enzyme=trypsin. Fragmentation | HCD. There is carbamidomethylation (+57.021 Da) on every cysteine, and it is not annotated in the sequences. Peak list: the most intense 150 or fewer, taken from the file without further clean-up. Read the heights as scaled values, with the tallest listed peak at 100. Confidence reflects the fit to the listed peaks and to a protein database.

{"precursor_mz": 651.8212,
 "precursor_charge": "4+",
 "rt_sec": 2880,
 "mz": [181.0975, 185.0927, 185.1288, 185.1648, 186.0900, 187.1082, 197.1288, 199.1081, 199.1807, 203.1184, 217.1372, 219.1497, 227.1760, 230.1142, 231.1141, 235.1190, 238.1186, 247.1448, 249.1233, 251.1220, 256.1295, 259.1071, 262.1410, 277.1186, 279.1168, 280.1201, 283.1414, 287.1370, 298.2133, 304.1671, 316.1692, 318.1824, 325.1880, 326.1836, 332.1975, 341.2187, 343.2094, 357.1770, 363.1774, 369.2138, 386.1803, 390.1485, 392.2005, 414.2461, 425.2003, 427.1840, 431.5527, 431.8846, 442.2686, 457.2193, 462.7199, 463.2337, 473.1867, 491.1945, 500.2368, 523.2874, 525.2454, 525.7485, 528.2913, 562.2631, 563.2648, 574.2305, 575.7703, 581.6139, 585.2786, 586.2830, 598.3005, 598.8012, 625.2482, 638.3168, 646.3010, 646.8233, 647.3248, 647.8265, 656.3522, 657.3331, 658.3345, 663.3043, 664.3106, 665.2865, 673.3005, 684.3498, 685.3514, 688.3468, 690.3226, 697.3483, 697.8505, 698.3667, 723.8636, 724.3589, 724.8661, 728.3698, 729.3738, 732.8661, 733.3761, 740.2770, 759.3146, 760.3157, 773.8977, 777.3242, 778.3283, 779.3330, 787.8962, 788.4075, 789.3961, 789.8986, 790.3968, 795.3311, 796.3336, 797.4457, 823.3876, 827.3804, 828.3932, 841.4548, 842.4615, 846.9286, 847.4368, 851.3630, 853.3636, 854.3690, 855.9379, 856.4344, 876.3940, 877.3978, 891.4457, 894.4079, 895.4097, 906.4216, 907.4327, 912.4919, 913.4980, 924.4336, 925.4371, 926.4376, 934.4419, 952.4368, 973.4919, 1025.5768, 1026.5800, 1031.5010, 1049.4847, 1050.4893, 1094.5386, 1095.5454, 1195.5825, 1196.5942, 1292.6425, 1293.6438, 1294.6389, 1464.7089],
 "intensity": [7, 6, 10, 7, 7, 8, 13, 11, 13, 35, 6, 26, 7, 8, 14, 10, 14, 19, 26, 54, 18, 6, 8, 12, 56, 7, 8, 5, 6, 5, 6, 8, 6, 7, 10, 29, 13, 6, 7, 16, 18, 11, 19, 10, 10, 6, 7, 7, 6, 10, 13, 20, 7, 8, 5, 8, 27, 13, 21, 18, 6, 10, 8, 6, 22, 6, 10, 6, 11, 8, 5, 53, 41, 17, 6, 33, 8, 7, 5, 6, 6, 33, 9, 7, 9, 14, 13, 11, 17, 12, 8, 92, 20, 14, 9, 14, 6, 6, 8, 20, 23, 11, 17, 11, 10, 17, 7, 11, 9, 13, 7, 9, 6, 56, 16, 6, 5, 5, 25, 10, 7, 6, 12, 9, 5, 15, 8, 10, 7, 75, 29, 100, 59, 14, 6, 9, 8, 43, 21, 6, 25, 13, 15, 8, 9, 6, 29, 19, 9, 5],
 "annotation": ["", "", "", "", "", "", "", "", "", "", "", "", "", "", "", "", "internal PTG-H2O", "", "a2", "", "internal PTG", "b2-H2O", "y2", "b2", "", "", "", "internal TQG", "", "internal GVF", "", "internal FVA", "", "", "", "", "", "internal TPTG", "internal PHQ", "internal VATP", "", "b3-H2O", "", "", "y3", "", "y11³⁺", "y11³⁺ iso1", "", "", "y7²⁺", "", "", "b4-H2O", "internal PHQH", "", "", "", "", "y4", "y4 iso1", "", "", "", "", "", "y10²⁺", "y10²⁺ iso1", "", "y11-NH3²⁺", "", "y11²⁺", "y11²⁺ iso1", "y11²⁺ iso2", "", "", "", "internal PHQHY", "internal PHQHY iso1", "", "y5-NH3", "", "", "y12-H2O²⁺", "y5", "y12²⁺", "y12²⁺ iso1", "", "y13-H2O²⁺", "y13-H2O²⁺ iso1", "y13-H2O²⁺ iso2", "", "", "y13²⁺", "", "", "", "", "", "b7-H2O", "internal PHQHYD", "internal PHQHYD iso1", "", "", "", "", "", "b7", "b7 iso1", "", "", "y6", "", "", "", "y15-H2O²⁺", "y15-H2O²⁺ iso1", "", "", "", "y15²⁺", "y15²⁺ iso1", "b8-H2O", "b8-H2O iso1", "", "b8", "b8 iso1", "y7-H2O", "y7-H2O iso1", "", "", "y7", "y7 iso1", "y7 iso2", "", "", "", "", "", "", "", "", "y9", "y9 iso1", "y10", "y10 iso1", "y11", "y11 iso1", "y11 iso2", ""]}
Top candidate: EFMTTQGVFVATPTGIPHQHYDK (99%)
Mods: none; Monoisotopic mass: 2603.2479 Da; Precursor mass error: +3.0 ppm; Share of listed intensity explained: 40%; Bonds covered: 14 of 22; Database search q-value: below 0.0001; Observed mass: 2603.256 Da; Residues the ladder does not order: E1-F2, M3-G7, F9-V10, G15-I16, D22-K23